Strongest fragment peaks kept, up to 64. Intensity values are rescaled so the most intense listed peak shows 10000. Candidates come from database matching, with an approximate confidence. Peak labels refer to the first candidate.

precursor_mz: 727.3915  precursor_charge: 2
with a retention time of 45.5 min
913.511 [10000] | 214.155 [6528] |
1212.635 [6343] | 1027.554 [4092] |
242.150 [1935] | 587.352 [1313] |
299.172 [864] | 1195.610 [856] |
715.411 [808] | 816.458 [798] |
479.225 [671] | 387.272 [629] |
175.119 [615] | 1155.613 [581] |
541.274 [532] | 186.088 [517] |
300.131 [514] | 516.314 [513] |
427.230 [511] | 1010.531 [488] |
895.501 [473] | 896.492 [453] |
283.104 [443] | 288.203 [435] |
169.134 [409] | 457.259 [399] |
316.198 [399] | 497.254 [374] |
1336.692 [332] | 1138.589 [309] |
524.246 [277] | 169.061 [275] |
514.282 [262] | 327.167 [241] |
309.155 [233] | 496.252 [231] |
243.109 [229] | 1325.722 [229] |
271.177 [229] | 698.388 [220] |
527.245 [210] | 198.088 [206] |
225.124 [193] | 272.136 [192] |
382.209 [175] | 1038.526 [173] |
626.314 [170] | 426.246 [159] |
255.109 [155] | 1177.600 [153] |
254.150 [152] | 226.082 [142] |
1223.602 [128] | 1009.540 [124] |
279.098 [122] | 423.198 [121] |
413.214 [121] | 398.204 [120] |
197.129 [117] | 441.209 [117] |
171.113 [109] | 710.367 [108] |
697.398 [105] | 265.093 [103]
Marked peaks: {"y1 +R": 175.119, "y2 +L": 288.203, "y3 +V": 387.272, "y4 +E": 516.314, "y5 +A": 587.352, "y6 +Q": 715.411, "y7 +T": 816.458, "y8 +P": 913.511, "y8++": 457.259, "y9 +N": 1027.554, "y9++": 514.282, "y10 +Q": 1155.613, "y11 +G": 1212.635, "y12 +L": 1325.722, "b2 +[Carbamidomethyl]-AL": 242.150, "b3 +G": 299.172, "b4 +Q": 427.230, "b5 +N": 541.274, "y6-H2O": 697.398, "y6-NH3": 698.388, "y8-H2O": 895.501, "y8-NH3": 896.492, "y9-H2O": 1009.540, "y9-NH3": 1010.531, "y10-NH3": 1138.589, "y11-NH3": 1195.610, "b5-NH3": 524.246, "a2": 214.155, "a3": 271.177, "internal LG": 171.113, "internal GQ": 186.088, "internal QN": 243.109, "internal GQN": 300.131, "internal PTQ-H2O": 309.155, "internal PTQ": 327.167, "internal PTQA": 398.204, "internal LGQN": 413.214, "internal QNPT": 441.209, "internal PTQAE": 527.245, "internal PTQAEV": 626.314}
Proposed peptide: [Carbamidomethyl]-ALGQNPTQAEVLR
Est. probability: 80%
Could also be: anything else (prob. 20%)
Precursor neutral mass: 1452.768 Da

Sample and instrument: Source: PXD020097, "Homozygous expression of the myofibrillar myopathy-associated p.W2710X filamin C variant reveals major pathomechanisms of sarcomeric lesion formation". Material from Mus musculus was analysed. Sample conditions: material: soleus muscle fiber sarcoplasm, laser-microdissected; extract: tryptic digest. Peptides were produced with trypsin as the protease. The instrument in this experiment was Q Exactive.